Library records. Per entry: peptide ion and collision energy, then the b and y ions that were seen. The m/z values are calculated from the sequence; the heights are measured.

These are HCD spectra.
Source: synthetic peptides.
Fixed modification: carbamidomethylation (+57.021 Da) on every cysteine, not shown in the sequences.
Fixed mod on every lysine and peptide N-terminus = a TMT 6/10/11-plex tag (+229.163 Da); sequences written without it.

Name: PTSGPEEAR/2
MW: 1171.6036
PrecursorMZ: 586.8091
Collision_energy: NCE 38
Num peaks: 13
175.12 80 y1
246.16 100 y2
375.20 22 y3
428.27 12 b2
515.30 23 b3
572.32 37 b4
601.29 13 y5
658.32 15 y6
745.35 19 y7
798.42 41 b6
846.40 22 y8
927.46 69 b7
998.50 21 b8

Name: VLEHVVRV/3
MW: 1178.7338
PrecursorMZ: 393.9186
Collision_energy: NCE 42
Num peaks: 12
274.19 46 y2
305.20 4 y5^2
329.24 100 b1
354.72 7 b4^2
373.26 82 y3
442.32 50 b2
472.32 28 y4
571.37 32 b3
609.38 5 y5
708.42 1 b4
738.43 1 y6
851.51 1 y7

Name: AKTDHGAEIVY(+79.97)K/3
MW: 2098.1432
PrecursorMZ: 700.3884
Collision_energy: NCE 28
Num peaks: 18
376.28 6 y1
437.77 100 b4^2
506.30 17 b5^2
534.81 11 b6^2
570.33 19 b7^2
613.31 13 y8^2
619.31 12 y2
634.85 54 b8^2
691.40 45 b9^2
718.37 23 y3
740.93 19 b10^2
831.46 19 y4
862.44 4 b11^2
874.54 6 b4
960.50 4 y5
1031.54 4 y6
1088.56 4 y7
1225.62 13 y8

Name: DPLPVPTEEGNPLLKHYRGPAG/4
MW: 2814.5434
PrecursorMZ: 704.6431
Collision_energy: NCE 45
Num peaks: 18
244.13 3 y3
301.15 1 y4
345.20 78 b1
442.25 48 b2
457.25 4 y5
555.33 100 b3
557.82 2 y8^2
614.36 3 y9^2
620.32 5 y6
652.39 7 b4
670.90 1 y10^2
719.43 8 y11^2
751.46 8 b5
757.37 6 y7
804.96 2 y13^2
1114.63 2 y8
1227.72 2 y9
1437.85 2 y11

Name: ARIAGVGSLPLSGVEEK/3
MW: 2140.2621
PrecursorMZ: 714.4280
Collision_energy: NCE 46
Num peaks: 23
229.16 13 b2^2
301.21 9 b1
349.73 13 b5^2
376.28 100 y1
399.26 8 b6^2
427.77 42 b7^2
471.29 98 b8^2
505.32 72 y2
527.83 32 b9^2
570.39 6 b3
576.36 10 b10^2
632.90 4 b11^2
634.36 69 y3
698.45 10 b5
733.43 16 y4
790.45 31 y5
797.52 6 b6
854.54 21 b7
877.48 51 y6
941.57 50 b8
990.57 11 y7
1054.66 16 b9
1087.62 9 y8

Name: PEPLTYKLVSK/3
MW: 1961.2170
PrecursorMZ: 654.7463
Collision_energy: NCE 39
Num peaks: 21
376.28 49 y1
456.27 89 b2
463.31 51 y2
516.86 9 y5^2
553.32 3 b3
562.38 37 y3
598.39 14 y6^2
644.39 34 b7^2
648.92 14 y7^2
666.40 11 b4
675.46 34 y4
700.93 23 b8^2
705.46 6 y8^2
750.47 20 b9^2
753.99 100 y9^2
767.45 6 b5
793.98 6 b10^2
818.51 6 y10^2
930.51 6 b6
1032.72 6 y5
1195.78 3 y6

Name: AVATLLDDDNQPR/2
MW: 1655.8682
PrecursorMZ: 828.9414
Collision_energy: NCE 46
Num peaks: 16
175.12 21 y1
272.17 41 y2
301.21 100 b1
400.23 4 y3
400.28 46 b2
471.31 33 b3
514.27 52 y4
572.36 31 b4
629.30 17 y5
685.44 12 b5
744.33 12 y6
798.53 2 b6
859.35 2 y7
913.56 2 b7
972.44 1 y8
1143.61 1 b9

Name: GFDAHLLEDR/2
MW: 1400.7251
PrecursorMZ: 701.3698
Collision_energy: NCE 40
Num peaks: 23
175.12 100 y1
287.19 17 b1
290.15 47 y2
379.20 68 b5^2
419.19 5 y3
434.26 10 b2
435.74 15 b6^2
492.28 3 b7^2
532.27 10 y4
549.29 93 b3
556.80 3 b8^2
614.31 3 b9^2
620.32 80 b4
645.36 9 y5
757.38 41 b5
782.42 7 y6
853.45 49 y7
870.47 11 b6
968.48 4 y8
983.55 3 b7
1112.59 4 b8
1115.55 3 y9
1227.62 6 b9